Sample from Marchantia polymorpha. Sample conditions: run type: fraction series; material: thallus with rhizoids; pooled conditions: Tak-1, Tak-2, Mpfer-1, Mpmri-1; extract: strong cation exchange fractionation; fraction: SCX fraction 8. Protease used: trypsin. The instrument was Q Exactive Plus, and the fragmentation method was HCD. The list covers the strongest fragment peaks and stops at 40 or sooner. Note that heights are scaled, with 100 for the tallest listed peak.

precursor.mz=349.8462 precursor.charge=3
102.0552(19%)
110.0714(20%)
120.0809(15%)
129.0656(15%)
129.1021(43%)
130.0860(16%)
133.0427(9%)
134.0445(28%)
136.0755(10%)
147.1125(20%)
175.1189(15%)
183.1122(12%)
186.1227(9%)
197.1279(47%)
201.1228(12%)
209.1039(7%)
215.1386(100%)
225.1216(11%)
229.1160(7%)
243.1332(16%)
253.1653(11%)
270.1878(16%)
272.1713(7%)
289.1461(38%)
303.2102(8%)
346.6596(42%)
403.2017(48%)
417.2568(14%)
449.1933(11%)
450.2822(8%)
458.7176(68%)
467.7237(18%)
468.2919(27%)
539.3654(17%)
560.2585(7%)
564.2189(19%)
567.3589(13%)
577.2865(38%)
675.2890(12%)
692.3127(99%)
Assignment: LEIDC[+57.0215]NRK [almost certain, 99%]
PTMs: carbamidomethylation on C5 | Chemical formula: C42H74N14O15S | Calculated mass: 1046.5179 Da | Matched intensity: 68% | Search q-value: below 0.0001 | Measured neutral mass: 1046.517 Da | Order not shown by the fragments: none
Annotated peaks: 102.0552 E immonium | 129.1021 y1-H2O+ | 130.0860 y1-NH3+ | 133.0427 C(cam) immonium | 147.1125 y1+ | 201.1228 int. ID-CO | 215.1386 a2+ | 225.1216 b2-H2O+ | 229.1160 int. ID | 243.1332 b2+ | 289.1461 y4++ | 303.2102 y2+ | 346.6596 y5++ | 403.2017 y6++ | 417.2568 y3+ | 458.7176 y7-H2O++ | 467.7237 y7++ | 560.2585 y4-NH3+ | 577.2865 y4+ | 675.2890 y5-NH3+ | 692.3127 y5+